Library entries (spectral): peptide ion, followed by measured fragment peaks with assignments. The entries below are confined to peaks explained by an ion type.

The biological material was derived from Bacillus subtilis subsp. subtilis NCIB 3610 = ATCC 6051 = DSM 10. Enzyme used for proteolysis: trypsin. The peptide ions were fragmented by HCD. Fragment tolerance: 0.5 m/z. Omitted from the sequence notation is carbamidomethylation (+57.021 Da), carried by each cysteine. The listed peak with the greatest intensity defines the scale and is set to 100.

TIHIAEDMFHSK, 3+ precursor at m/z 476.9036
234.20	67	y2
352.20	100	b3
371.18	66	y3
405.66	92	y10+++
465.15	48	b4
482.91	33	y8++
518.22	95	y4
536.20	25	b5
607.79	92	y10++
649.20	47	y5
764.22	31	y6
780.35	41	b7
964.38	47	y8
965.47	34	y8 13C
Conf.: very high, 99%

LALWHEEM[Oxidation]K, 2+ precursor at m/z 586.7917
294.22	34	y2
298.17	38	b3
345.18	21	y5++
438.39	63	y6++
494.81	48	y7++
530.19	38	y8++
552.15	41	y4
689.18	100	y5
690.18	32	y5 13C
875.30	51	y6
876.42	21	y6 13C
988.36	21	y7
Conf.: very high, 99%

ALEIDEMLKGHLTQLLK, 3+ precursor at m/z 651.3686
243.19	66	y2-NH3
260.15	52	y2
314.15	100	b3
358.20	57	y6++
373.17	31	y3
519.78	47	y9++
602.27	61	y5
715.28	44	y6
852.43	38	y7
909.46	99	y8
910.45	44	y8 13C
Conf.: very high, 99%

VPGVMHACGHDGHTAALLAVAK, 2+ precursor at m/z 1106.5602
218.17	11	y2
254.23	12	b3
317.15	9	y3
325.24	11	a4
353.28	10	b4
388.19	32	y4
501.24	16	y5
593.17	9	a6
614.38	13	y6
621.17	15	b6
664.28	14	a7
678.33	12	b13++
685.27	9	y7
692.26	12	b7
764.37	12	b15++
799.97	69	b16++
856.42	65	b17++
865.17	14	y17++
930.60	16	y18++
948.63	100	b19++
998.13	33	b20++
1046.47	11	b10
1051.65	12	y11
1057.09	23	y21++
1097.68	42	precursor-H2O++
Conf.: very high, 99%

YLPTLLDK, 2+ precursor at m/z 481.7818
249.21	95	a2
262.13	8	y2
277.16	15	b2
343.80	55	y6++
375.21	12	y3
488.22	12	y4
489.19	2	y4 13C
589.22	15	y5
590.25	3	y5 13C
668.30	8	y6-H2O
669.44	2	y6-H2O 13C
686.30	100	y6
687.29	26	y6 13C
799.41	3	y7
Conf.: very high, 99%

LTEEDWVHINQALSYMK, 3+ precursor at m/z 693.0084
215.16	23	b2
261.13	100	y2-NH3
278.17	9	y2
441.21	35	y3
528.13	13	y4
602.82	20	y10++
745.46	8	y12++
867.29	9	y14++
923.04	12	y15-H2O++
932.23	25	y15++
954.37	10	y8
982.78	24	y16++
1067.46	11	y9
Conf.: very high, 99%